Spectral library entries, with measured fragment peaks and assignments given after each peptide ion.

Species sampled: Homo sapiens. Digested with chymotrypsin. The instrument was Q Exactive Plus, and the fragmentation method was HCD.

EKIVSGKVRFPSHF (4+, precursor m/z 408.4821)
102.055 7 (a1);
110.071 51 (Imm-H);
120.081 100 (Imm-F);
129.102 81;
132.102 7;
133.043 14;
136.075 14;
157.133 28;
162.021 14;
166.086 76 (y1);
179.048 73;
181.043 7;
185.128 13;
185.164 16;
197.128 8;
212.649 12;
215.138 22;
222.123 10;
240.134 32 (b2-H2O);
243.134 9;
249.159 12;
264.986 6;
265.995 8;
303.145 11 (y2);
325.224 6;
335.208 14;
353.218 33 (b3-H2O);
354.987 12;
355.713 7;
355.960 8;
371.229 7 (b3);
387.876 8 (y10^3);
399.724 7;
403.978 38 (p-H2O^4);
404.229 32 (p-NH3^4);
441.257 10;
445.237 13 (y7^2);
452.286 7 (b4-H2O);
455.255 8;
458.591 6 (y12^3);
464.261 7;
473.945 12;
475.767 7;
484.772 24;
490.281 6;
498.771 18;
507.777 9;
534.308 9;
537.350 13;
537.794 18 (y9^2);
538.282 8;
538.352 26;
572.301 6 (y10-H2O^2);
572.804 8 (y10-H2O^2 M+1);
581.311 45 (y10^2);
590.850 7;
608.423 12;
609.426 38;
630.846 13 (y11^2);
636.416 11;
637.421 42;
655.882 6 (b12-H2O^2);
656.382 6 (b12-H2O^2 M+1);
859.484 7
ID confidence: confident

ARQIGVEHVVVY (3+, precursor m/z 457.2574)
110.071 23 (Imm-H);
119.049 5;
123.044 6;
136.075 44 (Imm-Y);
147.044 4;
165.054 34;
182.081 45 (y1);
221.102 1;
221.150 1;
267.108 2 (int. EH);
281.148 3 (y2);
356.203 1 (b3);
366.178 1 (int. VEH);
423.240 1;
423.735 1;
432.245 22;
437.239 2 (b8-H2O^2);
437.734 1 (b8-NH3^2);
446.242 100 (b8^2);
481.779 13;
486.771 1 (b9-H2O^2);
495.776 49 (b9^2);
526.307 2 (b5);
531.315 5;
545.311 23 (b10^2);
580.846 1;
594.847 1 (b11^2);
597.386 1 (a6);
625.376 4 (b6);
754.419 23 (b7);
891.477 10 (b8)
ID confidence: confident

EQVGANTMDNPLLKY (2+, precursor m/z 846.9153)
102.055 17 (a1);
110.072 12;
120.081 23;
129.066 34 (int. GA);
129.102 100 (int. VG-CO);
136.076 13 (Imm-Y);
147.076 24;
157.097 8 (int. VG);
166.087 9;
177.102 9;
182.081 8 (y1);
183.150 9 (int. PL-CO);
200.139 7 (int. QV-CO);
201.123 13;
205.097 20;
211.144 9 (int. PL);
212.103 16 (int. NP);
213.087 6;
216.098 7 (int. NT);
223.072 7;
228.135 12 (int. QV);
230.113 7 (a2);
240.098 79 (b2-H2O);
241.082 14 (b2-NH3);
242.186 20 (int. LK);
244.129 35;
250.119 11;
256.129 6;
258.109 83 (b2);
263.139 10;
267.134 22;
278.113 7;
284.124 6;
293.149 8 (y2-NH3);
304.165 13;
310.176 55 (y2);
311.173 28;
313.150 6;
324.229 8 (int. PLL);
339.166 31 (b3-H2O);
342.176 7 (int. VGAN);
357.178 14 (b3);
396.188 43 (b4-H2O);
405.214 13;
423.261 14 (y3);
440.213 9 (int. DNPL);
452.322 9 (int. PLLK);
467.223 8 (b5-H2O);
633.399 29 (y5);
664.302 6;
682.312 9 (b7-H2O);
747.445 11 (y6);
748.437 6;
803.372 7;
862.469 10 (y7);
882.401 7;
993.503 14 (y8);
1010.484 10;
1027.472 6;
1094.559 14 (y9);
1208.601 23 (y10);
1279.640 7 (y11);
1336.659 35 (y12);
1435.720 18 (y13)
ID confidence: confident

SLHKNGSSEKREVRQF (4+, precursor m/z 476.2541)
110.072 40 (Imm-H);
120.080 6 (Imm-F);
128.106 3;
129.102 45;
136.075 8;
156.076 5;
165.054 5;
173.128 89 (a2);
182.080 6;
195.087 5;
201.123 12 (b2);
248.149 5;
251.149 4 (int. LH);
266.161 11 (int. HK);
338.179 5 (b3);
389.456 4;
393.545 4 (y9^3);
421.718 6;
421.965 7;
422.214 5;
422.554 5 (y10^3);
426.225 29 (y14^4);
426.475 22 (y14^4 M+1);
431.935 4;
432.266 5;
435.231 5;
439.481 4;
439.734 6;
450.236 5;
454.496 7 (y15^4);
454.746 7 (y15^4 M+1);
467.489 4;
468.231 4;
470.264 8;
470.586 5;
471.754 8 (p-H2O^4);
471.998 20 (p-NH3^4);
472.247 13 (p-NH3^4 M+1);
481.780 34 (y7^2);
513.265 4;
516.597 6;
518.939 7;
522.278 13 (y13^3);
546.294 6 (y8^2);
549.313 4 (y4);
556.281 5;
561.959 11;
562.289 28;
567.964 100 (y14^3);
568.957 5;
579.974 6;
585.635 5;
589.817 25 (y9^2);
599.815 4;
605.653 5 (y15^3);
633.335 9 (y10^2);
633.825 6;
645.325 4;
661.844 19 (y11^2);
710.343 6 (y12-NH3^2);
718.864 34 (y12^2);
719.857 6;
774.386 4;
782.915 20 (y13^2)
ID confidence: confident

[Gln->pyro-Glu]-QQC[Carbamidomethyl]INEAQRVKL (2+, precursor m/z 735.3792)
101.072 9 (Imm-Q);
102.056 7 (Imm-E);
110.071 16;
120.081 18;
127.087 7;
129.066 7;
129.102 77;
133.043 31 (Imm-C(cam));
136.076 15;
155.082 7;
173.128 8;
178.054 9;
182.082 10;
210.025 23;
229.154 17;
240.097 21 (b2);
246.126 13;
250.119 8;
260.196 26 (y2);
263.139 28;
309.121 8;
372.134 8 (a3);
384.273 9 (int. RVK);
394.211 10;
400.128 100 (b3);
422.202 16;
437.214 10;
445.243 9;
455.223 13;
473.237 9;
479.277 7 (y8^2);
485.221 9 (a4);
512.330 9 (int. QRVK);
513.210 12 (b4);
515.366 17 (y4);
556.255 7 (b9^2);
583.367 8;
599.292 8;
615.836 8 (y10^2);
643.429 16 (y5);
646.007 11;
678.359 14;
678.695 9;
678.837 22;
685.853 33;
695.364 9;
702.886 13;
712.408 9;
714.464 31 (y6);
717.366 8;
726.377 17 (p-H2O^2);
726.869 24 (p-NH3^2);
756.292 20 (b6);
826.456 18;
843.502 19 (y7);
919.979 7;
940.517 10 (y8-NH3);
957.548 62 (y8);
968.503 24;
1003.492 8;
1070.641 12 (y9);
1111.494 19 (b9);
1182.568 11 (a10);
1210.566 29 (b10)
ID confidence: confident